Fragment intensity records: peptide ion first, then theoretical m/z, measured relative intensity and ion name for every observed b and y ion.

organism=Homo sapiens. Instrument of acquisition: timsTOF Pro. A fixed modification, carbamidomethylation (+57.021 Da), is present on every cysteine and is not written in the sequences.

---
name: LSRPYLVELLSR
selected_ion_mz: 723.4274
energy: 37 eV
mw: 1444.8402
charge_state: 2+
mzs: [357.224, 375.235, 454.277, 488.319, 617.362, 716.430, 730.425, 829.493, 829.514, 958.536, 992.578, 1071.620, 1089.630, 1184.704, 1271.736]
intensities: [57, 34, 32, 100, 28, 16, 32, 17, 31, 42, 43, 42, 34, 23, 8]
ion: ["b3", "y3", "b4", "y4", "y5", "y6", "b6", "b7", "y7", "b8", "y8", "b9", "y9", "b10", "b11"]

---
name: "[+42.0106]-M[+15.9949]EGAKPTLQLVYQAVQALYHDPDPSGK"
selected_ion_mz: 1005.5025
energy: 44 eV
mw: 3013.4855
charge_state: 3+
mzs: [291.166, 376.117, 388.219, 447.154, 503.246, 564.292, 564.770, 575.249, 600.288, 600.299, 613.826, 664.318, 715.326, 773.350, 794.906, 844.440, 852.385, 886.434, 908.469, 1000.530, 1014.492, 1015.448, 1128.532, 1150.591, 1199.569, 1220.629, 1226.645, 1314.144, 1327.628]
intensities: [95, 50, 92, 53, 82, 100, 70, 49, 58, 42, 49, 50, 57, 34, 56, 26, 44, 59, 56, 29, 81, 28, 24, 64, 22, 24, 22, 51, 76]
ion: ["y3", "b3", "y4", "b4", "y5", "b10²⁺", "y10²⁺", "b5", "y11²⁺", "y6", "b11²⁺", "y12²⁺", "y7", "b7", "b14²⁺", "b15²⁺", "y8", "b8", "b16²⁺", "b18²⁺", "b9", "y9", "y10", "b20²⁺", "y11", "y22²⁺", "b11", "b23²⁺", "y12"]

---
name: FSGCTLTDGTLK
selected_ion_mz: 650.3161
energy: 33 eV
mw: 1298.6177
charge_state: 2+
mzs: [235.108, 292.129, 361.245, 418.266, 452.160, 533.293, 553.208, 634.341, 666.292, 747.425, 848.472, 1008.503, 1065.525, 1152.557, 1153.519]
intensities: [46, 24, 22, 44, 37, 37, 14, 48, 28, 100, 40, 40, 48, 24, 13]
ion: ["b2", "b3", "y3", "y4", "b4", "y5", "b5", "y6", "b6", "y7", "y8", "y9", "y10", "y11", "b11"]

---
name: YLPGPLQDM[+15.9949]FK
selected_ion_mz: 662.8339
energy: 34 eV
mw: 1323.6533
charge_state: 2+
mzs: [441.217, 556.244, 684.302, 797.386, 894.439, 951.460, 1048.513]
intensities: [92, 65, 84, 20, 100, 69, 45]
ion: ["y3", "y4", "y5", "y6", "y7", "y8", "y9"]

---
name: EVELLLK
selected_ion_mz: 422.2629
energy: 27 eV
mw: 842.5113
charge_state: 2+
mzs: [229.118, 260.197, 358.161, 373.281, 486.365, 615.408]
intensities: [100, 57, 50, 55, 71, 94]
ion: ["b2", "y2", "b3", "y3", "y4", "y5"]

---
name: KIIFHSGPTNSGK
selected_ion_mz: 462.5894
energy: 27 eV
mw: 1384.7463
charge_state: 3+
mzs: [291.166, 405.209, 442.715, 502.339, 506.257, 516.249, 548.301, 603.310, 620.328, 629.333, 639.398, 660.331, 747.363, 884.422, 1031.490]
intensities: [56, 32, 73, 68, 58, 59, 100, 67, 57, 50, 50, 97, 87, 26, 43]
ion: ["y3", "y4", "y9²⁺", "b4", "y5", "y10²⁺", "b10²⁺", "y6", "b12²⁺", "y12²⁺", "b5", "y7", "y8", "y9", "y10"]

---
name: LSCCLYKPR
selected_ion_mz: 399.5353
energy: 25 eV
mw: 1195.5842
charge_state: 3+
mzs: [272.172, 338.711, 400.267, 418.726, 498.741, 521.185, 542.257, 563.330, 676.414, 836.445]
intensities: [31, 62, 46, 59, 78, 32, 32, 100, 35, 52]
ion: ["y2", "y5²⁺", "y3", "y6²⁺", "y7²⁺", "b4", "y8²⁺", "y4", "y5", "y6"]

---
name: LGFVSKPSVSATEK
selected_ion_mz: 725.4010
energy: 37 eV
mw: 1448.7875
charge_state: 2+
mzs: [318.181, 377.203, 417.250, 448.240, 504.282, 535.272, 632.377, 634.341, 721.373, 729.429, 818.425, 915.530, 946.520, 1033.552, 1073.599, 1132.621, 1279.689]
intensities: [54, 20, 22, 21, 21, 20, 20, 3, 21, 14, 100, 16, 4, 15, 4, 17, 15]
ion: ["b3", "y3", "b4", "y4", "b5", "y5", "b6", "y6", "y7", "b7", "y8", "b9", "y9", "y10", "b11", "y11", "y12"]

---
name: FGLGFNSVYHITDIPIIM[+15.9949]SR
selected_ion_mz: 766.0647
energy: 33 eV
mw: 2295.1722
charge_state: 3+
mzs: [205.097, 205.097, 366.707, 375.203, 409.186, 522.270, 522.271, 531.287, 561.772, 587.829, 618.314, 635.354, 636.314, 656.358, 668.838, 723.346, 726.351, 732.407, 737.890, 782.893, 830.940, 831.420, 845.491, 887.961, 887.962, 960.518, 961.496, 985.478, 990.006, 1046.548, 1061.537, 1061.566, 1075.059, 1122.537, 1311.709, 1564.779]
intensities: [18, 29, 100, 40, 24, 21, 29, 25, 24, 29, 27, 4, 12, 13, 30, 15, 39, 44, 15, 17, 20, 9, 21, 42, 17, 22, 18, 18, 12, 27, 7, 26, 9, 13, 13, 10]
ion: ["y3²⁺", "b2", "y6²⁺", "b4", "y3", "y4", "b5", "y9²⁺", "b10²⁺", "y10²⁺", "b11²⁺", "y5", "b6", "y11²⁺", "b12²⁺", "b7", "b13²⁺", "y6", "y12²⁺", "b14²⁺", "y14²⁺", "b15²⁺", "y7", "y15²⁺", "b16²⁺", "y8", "y16²⁺", "b9", "y17²⁺", "y18²⁺", "b19²⁺", "y9", "y19²⁺", "b10", "y11", "b14"]